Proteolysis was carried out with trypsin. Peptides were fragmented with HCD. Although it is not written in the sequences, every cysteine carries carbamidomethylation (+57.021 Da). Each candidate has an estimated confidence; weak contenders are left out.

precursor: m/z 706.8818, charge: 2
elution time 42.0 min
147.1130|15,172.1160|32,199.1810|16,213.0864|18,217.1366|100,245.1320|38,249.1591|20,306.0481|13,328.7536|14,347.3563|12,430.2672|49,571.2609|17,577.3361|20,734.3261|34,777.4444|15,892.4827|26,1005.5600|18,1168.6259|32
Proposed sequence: MIYLDSLFPSVK
Est. probability: 99%
Chemical formula: C67H105N13O18S
Calculated mass: 1411.7421 Da
Mass error: +4.9 ppm
Bond coverage: 7 of 11
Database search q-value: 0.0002
Observed mass: 1411.749 Da
Residues the ladder does not order: M1-I2, S6-L7, P9-V11
What each peak is: 147.1130 = y1 | 217.1366 = a2 | 245.1320 = b2 | 430.2672 = y4 | 577.3361 = y5 | 777.4444 = y7 | 892.4827 = y8 | 1005.5600 = y9 | 1168.6259 = y10